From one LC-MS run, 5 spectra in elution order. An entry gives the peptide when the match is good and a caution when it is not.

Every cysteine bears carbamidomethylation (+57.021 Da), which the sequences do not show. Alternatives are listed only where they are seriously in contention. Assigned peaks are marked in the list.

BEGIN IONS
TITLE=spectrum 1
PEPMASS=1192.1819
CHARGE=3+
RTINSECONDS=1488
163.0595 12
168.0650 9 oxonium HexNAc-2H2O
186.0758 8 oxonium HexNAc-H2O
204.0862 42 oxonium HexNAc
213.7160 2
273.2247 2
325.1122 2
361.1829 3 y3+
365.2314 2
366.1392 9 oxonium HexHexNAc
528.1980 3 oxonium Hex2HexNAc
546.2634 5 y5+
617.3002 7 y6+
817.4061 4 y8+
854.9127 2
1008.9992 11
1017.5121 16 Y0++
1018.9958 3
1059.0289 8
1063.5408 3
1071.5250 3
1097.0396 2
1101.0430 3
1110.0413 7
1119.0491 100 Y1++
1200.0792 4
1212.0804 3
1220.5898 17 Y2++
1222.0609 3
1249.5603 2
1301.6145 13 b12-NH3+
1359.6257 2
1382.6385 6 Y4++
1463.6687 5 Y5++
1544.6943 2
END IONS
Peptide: ISSLQTTEKN(HexNAc2Hex7)DTVAGQGER
Confidence: 90%
Elemental formula: C140H236N28O79

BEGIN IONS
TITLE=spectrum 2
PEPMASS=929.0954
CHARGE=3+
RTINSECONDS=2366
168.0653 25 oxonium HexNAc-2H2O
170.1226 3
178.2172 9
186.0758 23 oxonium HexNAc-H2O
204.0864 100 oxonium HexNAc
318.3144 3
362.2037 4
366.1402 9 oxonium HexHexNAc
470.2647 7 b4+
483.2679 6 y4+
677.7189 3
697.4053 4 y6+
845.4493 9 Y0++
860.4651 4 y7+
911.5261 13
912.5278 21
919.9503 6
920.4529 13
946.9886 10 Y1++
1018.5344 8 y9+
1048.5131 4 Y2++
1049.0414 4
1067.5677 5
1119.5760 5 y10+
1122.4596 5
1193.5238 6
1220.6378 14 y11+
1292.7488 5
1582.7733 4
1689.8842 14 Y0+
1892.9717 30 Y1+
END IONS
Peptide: LEN(HexNAc3Hex3)ITTGTYTIHAQK
Confidence: 90%
Elemental formula: C116H189N23O55

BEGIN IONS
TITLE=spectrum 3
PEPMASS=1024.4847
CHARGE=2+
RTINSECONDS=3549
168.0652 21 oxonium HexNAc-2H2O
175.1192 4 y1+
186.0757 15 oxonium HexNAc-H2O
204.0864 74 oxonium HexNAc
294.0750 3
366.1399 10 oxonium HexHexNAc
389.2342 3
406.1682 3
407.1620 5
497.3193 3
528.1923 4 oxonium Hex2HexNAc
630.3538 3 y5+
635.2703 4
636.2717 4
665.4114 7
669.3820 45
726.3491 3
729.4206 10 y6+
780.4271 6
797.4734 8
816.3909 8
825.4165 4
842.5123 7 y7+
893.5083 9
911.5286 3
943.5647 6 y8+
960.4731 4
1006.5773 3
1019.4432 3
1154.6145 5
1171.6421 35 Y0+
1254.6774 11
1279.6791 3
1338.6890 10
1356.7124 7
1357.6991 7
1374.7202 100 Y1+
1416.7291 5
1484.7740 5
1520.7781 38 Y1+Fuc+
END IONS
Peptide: N(HexNAc2Hex2Fuc1)NTIVNELVR
Confidence: 90%
Elemental formula: C83H142N18O41

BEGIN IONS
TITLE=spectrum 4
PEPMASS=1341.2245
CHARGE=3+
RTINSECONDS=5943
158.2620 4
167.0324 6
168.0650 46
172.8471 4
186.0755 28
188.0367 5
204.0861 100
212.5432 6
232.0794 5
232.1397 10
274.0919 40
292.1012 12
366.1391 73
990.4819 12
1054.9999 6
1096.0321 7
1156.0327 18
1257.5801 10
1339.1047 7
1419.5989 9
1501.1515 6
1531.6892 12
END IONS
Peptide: unidentified

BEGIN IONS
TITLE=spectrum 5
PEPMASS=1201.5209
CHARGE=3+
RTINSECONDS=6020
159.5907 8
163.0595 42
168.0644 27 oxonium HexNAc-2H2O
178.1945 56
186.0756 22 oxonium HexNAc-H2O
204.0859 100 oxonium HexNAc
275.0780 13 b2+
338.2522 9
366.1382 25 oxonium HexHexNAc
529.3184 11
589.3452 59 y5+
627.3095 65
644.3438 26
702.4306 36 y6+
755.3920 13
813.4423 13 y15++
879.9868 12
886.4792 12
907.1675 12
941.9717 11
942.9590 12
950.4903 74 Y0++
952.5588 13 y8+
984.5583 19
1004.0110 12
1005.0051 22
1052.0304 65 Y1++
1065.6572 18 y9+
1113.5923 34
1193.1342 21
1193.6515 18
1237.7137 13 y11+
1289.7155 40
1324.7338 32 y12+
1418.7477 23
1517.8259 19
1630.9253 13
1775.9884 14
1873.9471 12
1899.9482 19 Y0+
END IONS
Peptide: N(HexNAc2Hex8)CTSISGDLHILPVAFR
Confidence: 90%
Elemental formula: C147H240N26O75S

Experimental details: Sample origin: Homo sapiens. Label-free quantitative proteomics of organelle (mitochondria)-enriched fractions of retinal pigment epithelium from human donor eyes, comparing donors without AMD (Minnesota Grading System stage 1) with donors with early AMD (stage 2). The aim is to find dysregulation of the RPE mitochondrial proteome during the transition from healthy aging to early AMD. Recorded for this sample: material: retinal pigment epithelium, organelle-enriched fraction; clinical group: no AMD (Minnesota Grading System stage 1). Enzyme: trypsin. Which instrument? Orbitrap Fusion Lumos.